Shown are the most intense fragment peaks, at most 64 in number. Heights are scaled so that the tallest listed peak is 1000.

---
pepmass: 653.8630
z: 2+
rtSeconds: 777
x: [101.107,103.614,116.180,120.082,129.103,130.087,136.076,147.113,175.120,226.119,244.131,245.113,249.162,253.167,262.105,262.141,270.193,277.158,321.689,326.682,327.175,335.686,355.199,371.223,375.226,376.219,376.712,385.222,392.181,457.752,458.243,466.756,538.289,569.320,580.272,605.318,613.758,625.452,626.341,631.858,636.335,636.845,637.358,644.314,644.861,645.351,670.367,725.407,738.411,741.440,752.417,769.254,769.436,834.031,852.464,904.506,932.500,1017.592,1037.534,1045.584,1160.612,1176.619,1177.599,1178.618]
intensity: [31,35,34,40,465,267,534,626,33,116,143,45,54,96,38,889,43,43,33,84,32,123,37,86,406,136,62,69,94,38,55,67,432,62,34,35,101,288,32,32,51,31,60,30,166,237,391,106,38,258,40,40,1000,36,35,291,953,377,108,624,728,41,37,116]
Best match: IRNANTVYLDK
Assignment confidence: 0.99
Modified residues: none
Theoretical neutral mass: 1305.7041 Da
Intensity explained: 87%
From protein: Small ribosomal subunit protein uS8 (rpsH, A0A1M6G948)
Residues: 14-24
Precursor neutral mass: 1305.711 Da
What each peak is: 101.107 [Imm-K]; 129.103 [y(1)-H2O+]; 130.087 [y(1)-NH3+]; 136.076 [Imm-Y]; 147.113 [y(1)+]; 244.131 [y(2)-H2O+]; 245.113 [y(2)-NH3+]; 249.162 [int(YL-CO)]; 253.167 [b(2)-NH3+]; 262.141 [y(2)+]; 270.193 [b(2)+]; 277.158 [int(YL)]; 326.682 [b(6)-H2O++]; 327.175 [b(6)-NH3++]; 335.686 [b(6)++]; 375.226 [y(3)+]; 376.219 [b(7)-H2O++]; 376.712 [b(7)-NH3++]; 385.222 [b(7)++]; 392.181 [int(YLD)]; 457.752 [b(8)-H2O++]; 458.243 [b(8)-NH3++]; 466.756 [b(8)++]; 538.289 [y(4)+]; 569.320 [b(5)+]; 637.358 [y(5)+]; 644.861 [precursor-H2O++]; 645.351 [precursor-NH3++]; 670.367 [b(6)+]; 738.411 [y(6)+]; 741.440 [a(7)+]; 769.436 [b(7)+]; 904.506 [a(8)+]; 932.500 [b(8)+]; 1017.592 [a(9)+]; 1037.534 [y(9)+]; 1045.584 [b(9)+]; 1160.612 [b(10)+]

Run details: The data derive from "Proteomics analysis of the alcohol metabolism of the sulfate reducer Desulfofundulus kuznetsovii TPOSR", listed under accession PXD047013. Organism of origin: Desulfofundulus sp. TPOSR. Recorded for this sample: strain: TPOSR (DSM 110707); genome: GCF_011393055.1; material: cells; treatment: methanol (20 mM) as electron donor; time: mid-exponential phase. Digestion of the proteins employed trypsin. Spectra were recorded on Orbitrap Exploris 480 using HCD fragmentation.